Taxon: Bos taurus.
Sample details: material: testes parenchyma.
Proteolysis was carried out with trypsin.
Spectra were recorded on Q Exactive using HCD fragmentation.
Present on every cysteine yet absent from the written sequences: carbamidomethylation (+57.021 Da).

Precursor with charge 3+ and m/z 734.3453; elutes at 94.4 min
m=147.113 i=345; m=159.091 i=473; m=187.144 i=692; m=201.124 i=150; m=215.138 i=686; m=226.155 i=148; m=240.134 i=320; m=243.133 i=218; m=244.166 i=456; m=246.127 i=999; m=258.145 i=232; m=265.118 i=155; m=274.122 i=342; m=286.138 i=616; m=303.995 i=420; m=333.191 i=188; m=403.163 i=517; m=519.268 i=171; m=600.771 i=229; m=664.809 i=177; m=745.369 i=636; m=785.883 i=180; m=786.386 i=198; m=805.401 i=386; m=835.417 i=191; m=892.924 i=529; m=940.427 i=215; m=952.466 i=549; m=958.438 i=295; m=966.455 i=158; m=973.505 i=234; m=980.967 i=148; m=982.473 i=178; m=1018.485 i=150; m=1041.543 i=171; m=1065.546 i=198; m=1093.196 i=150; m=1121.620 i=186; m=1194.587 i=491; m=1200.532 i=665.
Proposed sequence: GDIMDVIEKPENDPEWWK, 99%
Mods: none | Chemical formula: C99H145N23O32S | Error: -0.3 ppm | Intensity explained: 38% | Taxon: Bos taurus | Neutral mass: 2200.014 Da | Order not shown by the fragments: G1-I3, I7-E8, P10-D13, P14-E15
Interpreted peaks: y1 147.11, immonium W 159.09, a3 258.15, b3 286.14, y2 333.19, y3 519.27, y9 2+ 600.77, y10 2+ 664.81, y5 745.37, y12 2+ 785.88, y12 2+ isotope 786.39, y13 2+ 835.42, y14 2+ 892.92, y15 2+ 958.44, y9 1200.53
Likely co-fragmented peptide: CLELFTELAEDK (2+, m/z 734.36): b2 274.12, b3 403.16, y8 952.47, y9 1065.55, y10 1194.59